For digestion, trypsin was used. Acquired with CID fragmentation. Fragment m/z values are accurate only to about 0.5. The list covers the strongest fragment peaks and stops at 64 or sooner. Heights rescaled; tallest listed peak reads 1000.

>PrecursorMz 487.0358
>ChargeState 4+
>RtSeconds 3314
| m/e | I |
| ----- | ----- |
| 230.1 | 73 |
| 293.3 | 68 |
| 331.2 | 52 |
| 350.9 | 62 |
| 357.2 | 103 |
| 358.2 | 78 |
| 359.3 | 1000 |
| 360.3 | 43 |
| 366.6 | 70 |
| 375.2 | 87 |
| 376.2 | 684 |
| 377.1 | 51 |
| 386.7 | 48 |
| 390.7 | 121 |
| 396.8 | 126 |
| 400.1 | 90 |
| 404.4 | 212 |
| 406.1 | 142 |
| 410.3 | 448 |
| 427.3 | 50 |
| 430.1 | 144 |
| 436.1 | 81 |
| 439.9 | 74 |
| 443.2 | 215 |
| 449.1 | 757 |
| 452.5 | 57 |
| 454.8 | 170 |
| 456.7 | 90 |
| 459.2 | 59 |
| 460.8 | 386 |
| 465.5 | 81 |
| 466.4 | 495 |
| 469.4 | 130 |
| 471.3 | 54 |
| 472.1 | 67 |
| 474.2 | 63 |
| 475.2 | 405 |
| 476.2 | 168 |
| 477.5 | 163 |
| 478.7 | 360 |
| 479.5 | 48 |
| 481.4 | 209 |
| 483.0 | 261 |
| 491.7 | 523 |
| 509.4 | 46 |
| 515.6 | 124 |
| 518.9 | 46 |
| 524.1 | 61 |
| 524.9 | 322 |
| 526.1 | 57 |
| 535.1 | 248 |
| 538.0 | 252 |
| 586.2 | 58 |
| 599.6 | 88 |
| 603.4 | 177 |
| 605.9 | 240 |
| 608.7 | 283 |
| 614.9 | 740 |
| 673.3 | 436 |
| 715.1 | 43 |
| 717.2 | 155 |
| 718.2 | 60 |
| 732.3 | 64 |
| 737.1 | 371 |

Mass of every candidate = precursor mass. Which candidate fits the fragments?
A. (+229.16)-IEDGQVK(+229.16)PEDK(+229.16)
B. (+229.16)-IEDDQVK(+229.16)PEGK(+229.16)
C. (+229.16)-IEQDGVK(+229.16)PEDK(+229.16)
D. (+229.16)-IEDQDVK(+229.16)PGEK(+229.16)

Pick C, (+229.16)-IEQDGVK(+229.16)PEDK(+229.16).

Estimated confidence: secure, 99%
Peak assignments: [(376.2, "y1"), (538.0, "y5²⁺"), (673.3, "y8²⁺"), (535.1, "y10³⁺"), (436.1, "b6²⁺"), (614.9, "b7²⁺"), (603.4, "y3-NH3"), (605.9, "b7-H2O²⁺"), (377.1, "y1+i")]